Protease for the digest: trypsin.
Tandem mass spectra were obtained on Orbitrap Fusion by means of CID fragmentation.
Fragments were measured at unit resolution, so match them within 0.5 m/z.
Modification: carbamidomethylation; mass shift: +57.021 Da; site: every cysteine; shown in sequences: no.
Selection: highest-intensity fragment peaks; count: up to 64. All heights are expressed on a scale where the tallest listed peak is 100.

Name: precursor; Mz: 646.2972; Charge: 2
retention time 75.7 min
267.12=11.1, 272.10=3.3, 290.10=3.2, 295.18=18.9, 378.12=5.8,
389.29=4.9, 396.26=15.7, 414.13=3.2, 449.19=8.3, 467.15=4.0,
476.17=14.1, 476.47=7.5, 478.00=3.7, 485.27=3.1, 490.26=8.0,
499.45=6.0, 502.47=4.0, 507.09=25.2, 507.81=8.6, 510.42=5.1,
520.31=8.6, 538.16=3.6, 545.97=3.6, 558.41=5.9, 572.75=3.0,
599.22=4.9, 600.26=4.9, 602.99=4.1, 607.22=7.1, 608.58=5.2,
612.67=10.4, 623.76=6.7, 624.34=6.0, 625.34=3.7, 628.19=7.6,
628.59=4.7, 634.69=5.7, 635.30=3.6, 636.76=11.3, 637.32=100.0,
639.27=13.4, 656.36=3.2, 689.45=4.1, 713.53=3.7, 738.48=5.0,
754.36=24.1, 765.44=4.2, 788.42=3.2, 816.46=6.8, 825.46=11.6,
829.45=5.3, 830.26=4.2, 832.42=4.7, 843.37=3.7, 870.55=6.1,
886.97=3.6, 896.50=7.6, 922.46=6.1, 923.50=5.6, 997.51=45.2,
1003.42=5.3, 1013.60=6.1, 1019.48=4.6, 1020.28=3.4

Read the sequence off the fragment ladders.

A precursor at m/z 646.2972 with charge 2+ means a neutral mass of 1290.580 Da.

Beginning at water plus a proton (19.018), read the y ions from the C-terminus:
y? 389.29: +370.27 = an unresolved gap
y? 476.17: +86.88 = S
y? 639.27: +163.10 = Y
y? 754.36: +115.09 = D
y? 825.46: +71.10 = A
y? 896.50: +71.04 = A
y? 997.51: +101.01 = T
MH+ minus the last y ion: 294.08 = tentatively F + F, or F + M(+15.99), or M + Y, or M(+15.99) + M(+15.99), order unknown

The b-ion series, read from the N-terminus, with a start of 1.007 (one proton):
b2 295.18: +294.17 = tentatively F + F, or F + M(+15.99), or M + Y, or M(+15.99) + M(+15.99), order unknown
b3 396.26: +101.08 = T
b? 816.46: +420.20 = an unresolved gap

That gives [294.17 Da]TAADYS[370.27 Da]; these steps do not settle the rest.

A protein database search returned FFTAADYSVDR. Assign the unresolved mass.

The gap of 294.17 is FF, calculated 294.137.
The gap of 370.27 is VDR, calculated 370.196.
Whole peptide: calculated 1290.588 Da, measured 1290.580.

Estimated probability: 99%
Marked peaks:
637.32,precursor-H2O++
997.51,y9
754.36,y6
295.18,b2
396.26,b3
476.17,y4
639.27,y5
825.46,y7
267.12,a2
520.31,b5-H2O
449.19,b4-H2O
490.26,y9-H2O++
896.50,y8
816.46,b7
389.29,y3
635.30,b6-H2O
788.42,a7